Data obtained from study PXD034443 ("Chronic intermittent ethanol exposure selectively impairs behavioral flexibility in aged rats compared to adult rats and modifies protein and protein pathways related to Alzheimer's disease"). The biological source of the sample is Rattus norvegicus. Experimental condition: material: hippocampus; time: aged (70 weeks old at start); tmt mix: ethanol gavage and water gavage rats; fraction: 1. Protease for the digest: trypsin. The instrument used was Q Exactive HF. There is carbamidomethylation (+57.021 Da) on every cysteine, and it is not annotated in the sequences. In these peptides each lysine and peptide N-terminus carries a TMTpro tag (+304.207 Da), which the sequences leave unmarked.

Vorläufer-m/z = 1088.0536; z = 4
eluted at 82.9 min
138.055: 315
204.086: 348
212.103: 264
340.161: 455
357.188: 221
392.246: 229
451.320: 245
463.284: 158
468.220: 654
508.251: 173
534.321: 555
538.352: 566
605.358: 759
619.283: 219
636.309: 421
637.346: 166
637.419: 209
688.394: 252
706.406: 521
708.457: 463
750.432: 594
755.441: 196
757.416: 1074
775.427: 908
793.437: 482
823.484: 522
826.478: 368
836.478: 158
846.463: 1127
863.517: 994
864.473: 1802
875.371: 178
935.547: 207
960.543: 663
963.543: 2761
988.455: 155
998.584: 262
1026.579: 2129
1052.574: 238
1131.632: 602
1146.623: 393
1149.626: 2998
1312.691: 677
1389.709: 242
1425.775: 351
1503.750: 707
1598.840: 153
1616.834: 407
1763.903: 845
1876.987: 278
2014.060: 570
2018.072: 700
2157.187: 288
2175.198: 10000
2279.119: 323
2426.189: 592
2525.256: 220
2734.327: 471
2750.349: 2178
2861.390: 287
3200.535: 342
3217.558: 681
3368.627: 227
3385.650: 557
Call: SAAATSAVPAPNQQPEVFCNQIFINNEWHDAVSK - confident
PTMs: only the fixed ones
Molecular formula: C180[13C]14H296N48[15N]4O59S
Calculated monoisotopic mass: 4348.1832 Da
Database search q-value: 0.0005
Source protein: Aldehyde dehydrogenase, mitochondrial (Aldh2, P11884)
Location: 20-53
Peptide ends: one end was not made by the enzyme
Order not fixed by the main ion series: P9-A10, P11-Q14, P15-E16, C19-Q21, N26-E27
Fragment matches:
| m/z | ion |
|---|---|
| 963.543 | b8+ |
| 864.473 | b7+ |
| 846.463 | b7-H2O+ |
| 775.427 | b6-H2O+ |
| 1763.903 | y12+ |
| 605.358 | b4+ |
| 1503.750 | y10+ |
| 960.543 | y6+ |
| 468.220 | internal PNQQ |
| 1131.632 | b10+ |
| 2426.189 | y17+ |
| 538.352 | y2+ |
| 534.321 | b3+ |
| 823.484 | y5+ |
| 706.406 | b5+ |
| 793.437 | b6+ |
| 2734.327 | y20-NH3+ |
| 708.457 | y4+ |
| 340.161 | internal PNQ |
| 636.309 | internal PAPNQQ |
| 1616.834 | y11+ |
| 1146.623 | y7+ |
| 3200.535 | y24-H2O+ |
| 2279.119 | y16+ |
| 2861.390 | y21-H2O+ |
| 1876.987 | y13+ |
| 688.394 | b5-H2O+ |
| 451.320 | y1+ |
| 1389.709 | y9+ |
| 392.246 | b1+ |
| 3368.627 | y26-H2O+ |
| 2525.256 | y18+ |
| 637.419 | y3+ |
| 935.547 | a8+ |
| 508.251 | internal PAPNQ |
| 463.284 | b2+ |
| 836.478 | a7+ |
| 1598.840 | b14+ |